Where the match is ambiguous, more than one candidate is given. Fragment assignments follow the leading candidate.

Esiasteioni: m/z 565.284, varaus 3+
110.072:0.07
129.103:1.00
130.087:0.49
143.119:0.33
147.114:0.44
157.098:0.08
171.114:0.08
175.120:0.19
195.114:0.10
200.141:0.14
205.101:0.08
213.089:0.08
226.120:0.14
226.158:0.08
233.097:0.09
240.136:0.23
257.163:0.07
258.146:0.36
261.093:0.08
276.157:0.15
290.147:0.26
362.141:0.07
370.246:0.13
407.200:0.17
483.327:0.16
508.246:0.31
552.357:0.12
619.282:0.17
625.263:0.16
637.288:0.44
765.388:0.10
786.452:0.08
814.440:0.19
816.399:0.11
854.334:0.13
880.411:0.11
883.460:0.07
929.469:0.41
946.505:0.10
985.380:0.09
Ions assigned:
* 147.11 = y1
* 276.16 = y2
* 407.20 = y3
* 508.25 = y4
* 637.29 = y5
* 765.39 = y6
* 880.41 = y7
* 814.44 = b8
* 929.47 = b9
* 129.10 = y1-H2O
* 130.09 = y1-NH3
* 258.15 = y2-H2O
* 619.28 = y5-H2O
* 195.11 = b2-H2O
* 205.10 = internal TM-CO
* 233.10 = internal TM
* 261.09 = internal ME
* 362.14 = internal ETM
Peptide: [Acetyl]-LGGKLSSEDKETMEK (0.99)
Share of listed intensity explained: 62%
Bond coverage: 7 of 14
Organism: Homo sapiens
Neutral mass: 1692.830 Da

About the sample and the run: The sample was taken from Homo sapiens. Protein cleavage by trypsin. Dissociation method: HCD.